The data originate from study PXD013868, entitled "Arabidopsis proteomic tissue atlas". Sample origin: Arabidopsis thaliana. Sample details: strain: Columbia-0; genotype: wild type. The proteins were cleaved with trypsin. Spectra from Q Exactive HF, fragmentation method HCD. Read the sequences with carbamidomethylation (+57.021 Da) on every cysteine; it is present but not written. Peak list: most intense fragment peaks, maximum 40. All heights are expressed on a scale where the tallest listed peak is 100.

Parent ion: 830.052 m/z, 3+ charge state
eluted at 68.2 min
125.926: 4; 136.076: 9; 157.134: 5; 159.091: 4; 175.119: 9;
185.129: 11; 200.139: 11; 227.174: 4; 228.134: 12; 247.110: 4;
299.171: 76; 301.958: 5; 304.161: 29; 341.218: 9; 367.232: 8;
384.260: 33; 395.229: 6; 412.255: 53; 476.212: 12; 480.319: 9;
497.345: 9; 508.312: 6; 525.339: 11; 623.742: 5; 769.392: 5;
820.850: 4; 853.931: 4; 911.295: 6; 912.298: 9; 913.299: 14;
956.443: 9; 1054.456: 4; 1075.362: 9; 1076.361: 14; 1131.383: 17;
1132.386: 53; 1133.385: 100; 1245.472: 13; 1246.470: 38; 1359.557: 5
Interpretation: EM(+15.99)LTQLDKETASAFYEEHSSR (uncertain, 60%) or other (uncertain, 40%)
Neutral mass: 2487.134 Da
Assigned peaks:
125.926: 4 unassigned; 136.076: 9 immonium Y; 157.134: 5 unassigned; 159.091: 4 unassigned; 175.119: 9 y_1;
185.129: 11 unassigned; 200.139: 11 unassigned; 227.174: 4 unassigned; 228.134: 12 unassigned; 247.110: 4 unassigned;
299.171: 76 unassigned; 301.958: 5 unassigned; 304.161: 29 unassigned; 341.218: 9 unassigned; 367.232: 8 unassigned;
384.260: 33 unassigned; 395.229: 6 unassigned; 412.255: 53 unassigned; 476.212: 12 unassigned; 480.319: 9 unassigned;
497.345: 9 unassigned; 508.312: 6 unassigned; 525.339: 11 unassigned; 623.742: 5 unassigned; 769.392: 5 unassigned;
820.850: 4 unassigned; 853.931: 4 unassigned; 911.295: 6 unassigned; 912.298: 9 unassigned; 913.299: 14 unassigned;
956.443: 9 unassigned; 1054.456: 4 y_8; 1075.362: 9 unassigned; 1076.361: 14 unassigned; 1131.383: 17 unassigned;
1132.386: 53 unassigned; 1133.385: 100 unassigned; 1245.472: 13 unassigned; 1246.470: 38 unassigned; 1359.557: 5 unassigned